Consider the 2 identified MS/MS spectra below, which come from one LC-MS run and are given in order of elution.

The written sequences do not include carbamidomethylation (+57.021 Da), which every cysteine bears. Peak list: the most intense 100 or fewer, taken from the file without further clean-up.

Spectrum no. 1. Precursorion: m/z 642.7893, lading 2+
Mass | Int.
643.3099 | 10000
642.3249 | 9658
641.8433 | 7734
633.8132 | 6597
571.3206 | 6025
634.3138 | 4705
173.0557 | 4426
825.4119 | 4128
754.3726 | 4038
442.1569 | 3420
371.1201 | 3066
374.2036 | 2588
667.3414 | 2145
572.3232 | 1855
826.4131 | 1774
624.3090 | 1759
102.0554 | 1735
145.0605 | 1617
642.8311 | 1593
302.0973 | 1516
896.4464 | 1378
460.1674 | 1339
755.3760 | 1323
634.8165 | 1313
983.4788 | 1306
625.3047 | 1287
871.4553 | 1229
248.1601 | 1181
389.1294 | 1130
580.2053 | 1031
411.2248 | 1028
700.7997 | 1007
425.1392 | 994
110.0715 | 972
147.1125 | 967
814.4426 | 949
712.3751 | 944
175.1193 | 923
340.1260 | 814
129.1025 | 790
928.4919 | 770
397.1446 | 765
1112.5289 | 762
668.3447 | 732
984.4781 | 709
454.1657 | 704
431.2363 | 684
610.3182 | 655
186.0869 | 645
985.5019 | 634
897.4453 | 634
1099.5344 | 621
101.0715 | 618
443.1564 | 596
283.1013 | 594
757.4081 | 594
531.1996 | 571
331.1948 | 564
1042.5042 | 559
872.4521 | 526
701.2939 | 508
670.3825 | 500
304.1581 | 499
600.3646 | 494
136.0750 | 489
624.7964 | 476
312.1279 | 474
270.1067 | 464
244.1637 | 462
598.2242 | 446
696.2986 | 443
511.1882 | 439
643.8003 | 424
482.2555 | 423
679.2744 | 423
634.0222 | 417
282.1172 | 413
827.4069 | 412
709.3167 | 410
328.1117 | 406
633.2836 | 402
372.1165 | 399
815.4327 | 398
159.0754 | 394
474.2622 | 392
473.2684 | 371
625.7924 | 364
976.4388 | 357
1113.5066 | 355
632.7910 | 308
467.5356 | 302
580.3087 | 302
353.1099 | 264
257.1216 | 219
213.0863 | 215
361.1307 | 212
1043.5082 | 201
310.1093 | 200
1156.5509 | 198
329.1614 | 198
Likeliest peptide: (+43.01)-EESAASGGAAYTK (confident, 99%)
Monoisotopic mass: 1283.5630 Da
Bonds covered: 11 of 12
Order not fixed by the main ion series: G8-A9
Fragment annotation: imm(E) = 102.06, y1-H2O = 129.10, imm(Y) = 136.08, a1 = 145.06, y1 = 147.11, SA internal = 159.08, b1 = 173.06, GGA internal = 186.09, y2 = 248.16, b2 = 302.10, a3 = 361.13, b3-H2O = 371.12, b3 = 389.13, y3 = 411.22, b4-H2O = 442.16, b4-H2O+i = 443.16, b4 = 460.17, y4 = 482.26, b5 = 531.20, y6 = 610.32, y7 = 667.34, y7+i = 668.34, y8 = 754.37, y8+i = 755.38, y9 = 825.41, y9+i = 826.41, y10 = 896.45, y10+i = 897.45, y11 = 983.48, y11+i = 984.48, y12 = 1112.53

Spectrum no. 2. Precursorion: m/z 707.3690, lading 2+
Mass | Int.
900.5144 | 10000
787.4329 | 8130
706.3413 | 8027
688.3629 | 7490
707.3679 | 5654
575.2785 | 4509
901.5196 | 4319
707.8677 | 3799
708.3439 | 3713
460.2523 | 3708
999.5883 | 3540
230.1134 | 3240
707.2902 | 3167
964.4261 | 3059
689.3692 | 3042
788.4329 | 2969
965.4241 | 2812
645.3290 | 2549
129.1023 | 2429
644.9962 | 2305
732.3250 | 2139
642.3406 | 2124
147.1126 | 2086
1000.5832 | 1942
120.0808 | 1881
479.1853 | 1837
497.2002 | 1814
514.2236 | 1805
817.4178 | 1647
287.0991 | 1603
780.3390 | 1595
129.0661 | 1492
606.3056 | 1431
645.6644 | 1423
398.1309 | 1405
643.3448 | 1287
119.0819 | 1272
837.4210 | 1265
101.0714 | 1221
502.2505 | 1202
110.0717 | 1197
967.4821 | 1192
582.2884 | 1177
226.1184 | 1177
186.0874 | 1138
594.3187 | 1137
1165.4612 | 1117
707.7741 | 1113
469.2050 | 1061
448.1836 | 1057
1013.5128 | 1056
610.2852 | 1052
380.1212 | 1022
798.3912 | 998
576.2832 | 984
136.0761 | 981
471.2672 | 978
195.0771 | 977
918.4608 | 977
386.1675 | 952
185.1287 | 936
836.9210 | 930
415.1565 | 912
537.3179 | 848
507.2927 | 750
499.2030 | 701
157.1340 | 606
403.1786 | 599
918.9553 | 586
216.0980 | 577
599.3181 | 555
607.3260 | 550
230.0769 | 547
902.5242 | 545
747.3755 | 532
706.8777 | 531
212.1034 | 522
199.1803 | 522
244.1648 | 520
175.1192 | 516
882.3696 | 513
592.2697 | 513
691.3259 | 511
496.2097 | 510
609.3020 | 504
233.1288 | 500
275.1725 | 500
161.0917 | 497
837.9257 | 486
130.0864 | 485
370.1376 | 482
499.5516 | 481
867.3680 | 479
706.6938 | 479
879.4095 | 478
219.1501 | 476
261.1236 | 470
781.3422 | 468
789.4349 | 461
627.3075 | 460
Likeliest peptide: GAGN(+0.98)NVLVIDGQQK (fairly confident, 90%); alternatively GAGNN(+0.98)VLVIDGQQK (doubtful, 10%)
Monoisotopic mass: 1412.7260 Da
Bonds covered: 10 of 13
Order not fixed by the main ion series: G1-A2, N4-N5, G11-Q12
Fragment annotation under the best match: a2 = 101.07, b2 = 129.07, y1-H2O = 129.10, y1-NH3 = 130.09, y1 = 147.11, b3 = 186.09, N(+0.98)N internal = 230.08, y2 = 275.17, GN(+0.98)N internal = 287.10, GN(+0.98)NV internal = 386.17, b5-NH3 = 398.13, b5 = 415.16, y4 = 460.25, b6-H2O = 496.21, b6-NH3 = 497.20, b6 = 514.22, y5 = 575.28, y5+i = 576.28, a7 = 599.32, b7-H2O = 609.30, b7-NH3 = 610.29, b7 = 627.31, y6 = 688.36, y6+i = 689.37, p²⁺ = 707.37, p²⁺+i = 707.87, y7 = 787.43, y7+i = 788.43, y7+2i = 789.43, y8 = 900.51, y8+i = 901.52, y8+2i = 902.52, y9 = 999.59, y9+i = 1000.58

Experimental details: The biological source of the sample is Homo sapiens. Experimental condition: strain: U2OS; treatment: hydroxyurea; time: 2 h; extract: His10-SUMO-2 conjugate purification (denaturing). Cleaved with trypsin. Which fragmentation method? HCD.